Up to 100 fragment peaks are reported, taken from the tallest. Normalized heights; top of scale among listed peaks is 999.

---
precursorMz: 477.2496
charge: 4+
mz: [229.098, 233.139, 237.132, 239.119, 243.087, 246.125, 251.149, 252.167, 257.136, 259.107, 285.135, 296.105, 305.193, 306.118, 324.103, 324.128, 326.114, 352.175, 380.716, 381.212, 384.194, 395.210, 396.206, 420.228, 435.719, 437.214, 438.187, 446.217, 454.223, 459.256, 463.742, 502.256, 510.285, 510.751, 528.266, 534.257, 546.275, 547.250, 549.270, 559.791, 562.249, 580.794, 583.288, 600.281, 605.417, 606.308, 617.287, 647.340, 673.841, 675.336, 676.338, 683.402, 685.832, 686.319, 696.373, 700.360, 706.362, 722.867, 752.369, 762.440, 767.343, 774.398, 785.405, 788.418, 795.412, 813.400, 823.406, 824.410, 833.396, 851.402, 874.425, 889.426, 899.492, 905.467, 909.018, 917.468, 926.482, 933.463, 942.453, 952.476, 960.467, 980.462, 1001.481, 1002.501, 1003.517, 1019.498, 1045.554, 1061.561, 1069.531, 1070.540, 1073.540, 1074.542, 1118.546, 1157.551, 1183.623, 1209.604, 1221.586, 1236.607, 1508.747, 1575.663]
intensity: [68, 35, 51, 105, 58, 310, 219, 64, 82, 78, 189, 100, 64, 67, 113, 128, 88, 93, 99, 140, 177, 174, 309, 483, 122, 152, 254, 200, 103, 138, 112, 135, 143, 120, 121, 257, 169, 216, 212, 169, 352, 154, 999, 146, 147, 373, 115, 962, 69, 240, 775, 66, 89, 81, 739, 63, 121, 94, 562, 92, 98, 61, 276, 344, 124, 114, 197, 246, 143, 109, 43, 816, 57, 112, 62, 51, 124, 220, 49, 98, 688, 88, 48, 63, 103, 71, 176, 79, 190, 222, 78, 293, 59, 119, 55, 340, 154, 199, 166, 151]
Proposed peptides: {"IHFHT[Dehydrated]GLVDAHLYC[Carbamidomethyl]LK": "85%"}
Formula: C89H132N24O21S
Monoisotopic mass: 1904.9720 Da
Precursor error: -1.4 ppm
Bond coverage: 10 of 15
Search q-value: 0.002
Source protein: Translation initiation factor eIF2B subunit gamma (Eif2b3, B1AUN2)
Species: Mus musculus
Peak identities: y4 at 583.29 | a6 at 647.34 | y5 at 696.37 | y3 at 420.23 | b7 at 788.42 | b6 at 675.34 | b2 at 251.15 | a10 at 1045.55 | y9++ at 559.79 | y13 at 1508.75 | internal-DAHL at 437.21 | internal-DAH at 324.13 | b10-H2O++ at 528.27 | b10 at 1073.54 | y8 at 1019.50 | b9 at 1002.50 | y9 at 1118.55 | y8-H2O at 1001.48 | b2-H2O at 233.14

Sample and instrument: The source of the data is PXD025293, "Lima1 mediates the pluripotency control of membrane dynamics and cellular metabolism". The sample comes from Mus musculus. Sample details: treatment: proximity-dependent biotinylation of Lima1 interactors; extract: anti-biotin antibody enrichment of biotinylated peptides. Digestion of the proteins employed trypsin. The data come from timsTOF Pro. Fragments with a clear isotope pattern were recalculated as singly charged ions.